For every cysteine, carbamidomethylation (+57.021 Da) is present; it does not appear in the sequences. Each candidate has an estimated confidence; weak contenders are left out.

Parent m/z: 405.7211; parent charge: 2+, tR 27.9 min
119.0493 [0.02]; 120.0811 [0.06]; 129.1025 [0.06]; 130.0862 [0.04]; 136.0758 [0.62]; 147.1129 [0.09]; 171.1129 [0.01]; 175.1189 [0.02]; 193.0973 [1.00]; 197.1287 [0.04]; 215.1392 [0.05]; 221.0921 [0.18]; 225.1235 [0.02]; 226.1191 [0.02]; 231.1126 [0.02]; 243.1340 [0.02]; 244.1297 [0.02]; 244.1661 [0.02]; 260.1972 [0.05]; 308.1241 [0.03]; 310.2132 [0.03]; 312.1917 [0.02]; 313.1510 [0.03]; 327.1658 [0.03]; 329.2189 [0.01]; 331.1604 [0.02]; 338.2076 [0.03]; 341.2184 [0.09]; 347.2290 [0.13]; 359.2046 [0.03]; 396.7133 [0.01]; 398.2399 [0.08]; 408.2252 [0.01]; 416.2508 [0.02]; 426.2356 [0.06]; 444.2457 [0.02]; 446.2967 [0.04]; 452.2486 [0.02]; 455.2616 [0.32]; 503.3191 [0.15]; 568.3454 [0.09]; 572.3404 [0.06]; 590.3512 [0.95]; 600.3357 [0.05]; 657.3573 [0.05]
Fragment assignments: 147.1129 (y1), 260.1972 (y2), 347.2290 (y3), 446.2967 (y4), 503.3191 (y5), 590.3512 (y6), 221.0921 (b2), 308.1241 (b3), 129.1025 (y1-18), 130.0862 (y1-17), 329.2189 (y3-18), 215.1392 (y4-17^2), 572.3404 (y6-18), 193.0973 (a2), 396.7133 (p-18^2), 226.1191 (int SGV-18), 244.1297 (int SGV), 331.1604 (int SGVS), 136.0758 (immonium Y)
Candidates:
- GYSGVSLK (prob. 99%)
Monoisotopic mass: 809.4283 Da; Error: -0.8 ppm; Intensity explained: 75%; Cleavages seen: 6 of 7; Neutral mass: 809.428 Da

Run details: Species of origin: Homo sapiens. Fragment ions were generated by HCD.